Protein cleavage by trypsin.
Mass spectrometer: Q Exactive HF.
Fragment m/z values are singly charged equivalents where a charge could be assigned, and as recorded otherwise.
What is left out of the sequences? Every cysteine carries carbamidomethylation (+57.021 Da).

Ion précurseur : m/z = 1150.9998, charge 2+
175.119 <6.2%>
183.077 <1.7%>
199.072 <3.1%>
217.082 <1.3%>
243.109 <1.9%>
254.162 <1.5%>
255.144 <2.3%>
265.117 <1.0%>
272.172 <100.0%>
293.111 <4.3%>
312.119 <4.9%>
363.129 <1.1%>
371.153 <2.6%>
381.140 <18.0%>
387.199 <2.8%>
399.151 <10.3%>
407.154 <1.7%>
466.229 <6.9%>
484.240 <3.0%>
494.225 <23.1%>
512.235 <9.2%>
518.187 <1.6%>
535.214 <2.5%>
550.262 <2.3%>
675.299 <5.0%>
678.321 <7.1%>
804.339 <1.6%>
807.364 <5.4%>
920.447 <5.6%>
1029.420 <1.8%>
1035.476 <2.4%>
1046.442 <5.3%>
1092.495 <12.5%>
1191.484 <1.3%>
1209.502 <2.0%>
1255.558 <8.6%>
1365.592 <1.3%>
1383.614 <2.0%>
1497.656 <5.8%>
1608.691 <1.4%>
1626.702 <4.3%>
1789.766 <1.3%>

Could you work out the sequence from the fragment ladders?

Precursor at m/z 1150.9998 and 2+, hence neutral mass 2299.985 Da.

y ions read from the C-terminal end; the starting point is water plus a proton (19.018):
y1 175.119: +156.101 = R
y2 272.172: +97.053 = P
y3 387.199: +115.027 = D
y4 550.262: +163.063 = Y
y5 678.321: +128.059 = Q
y6 807.364: +129.043 = E
y7 920.447: +113.083 = L/I
y8 1035.476: +115.029 = D
y9 1092.495: +57.019 = G
y10 1255.558: +163.063 = Y
y11 1383.614: +128.056 = Q
y12 1497.656: +114.042 = N
y13 1626.702: +129.046 = E
y14 1789.766: +163.064 = Y
From the final y ion to the full peptide (MH+): 511.23 = an unassigned stretch

b series, read from the N-terminus, beginning at a proton (1.007):
b(n) 183.077: +182.070 = an unassigned stretch
b(n) 312.119: +129.042 = E
b(n) 399.151: +87.032 = S
b(n) 512.235: +113.084 = L/I
b(n) 675.299: +163.064 = Y
b(n) 804.339: +129.040 = E
b(n) 1046.442: +242.103 = a gap consistent with N + Q
b(n) 1209.502: +163.060 = Y

Together the steps give <182.070>ESLYENQYGDLEQYDPR, with each open stretch written as its mass. Mass does not tell L from I, so L stands for either.

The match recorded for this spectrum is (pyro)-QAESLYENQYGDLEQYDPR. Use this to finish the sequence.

(pyro)-QA weighs 182.069, for the gap of 182.070.
Its calculated mass is 2299.987 Da, and the precursor gives 2299.985.

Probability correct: 0.99
Peak labels:
y1	175.119
b2	183.077
int ES-H2O	199.072
int ES	217.082
int NQ	243.109
y2-H2O	254.162
y2-NH3	255.144
int YE-CO	265.117
y2	272.172
int YE	293.111
b3	312.119
a4	371.153
b4-H2O	381.140
y3	387.199
b4	399.151
int YEN	407.154
a5	484.240
b5-H2O	494.225
b5	512.235
int YENQ	535.214
y4	550.262
b6	675.299
y5	678.321
b7	804.339
y6	807.364
y7	920.447
b9-NH3	1029.420
y8	1035.476
b9	1046.442
y9	1092.495
b10	1209.502
y10	1255.558
y11	1383.614
y12	1497.656
y13-H2O	1608.691
y13	1626.702
y14	1789.766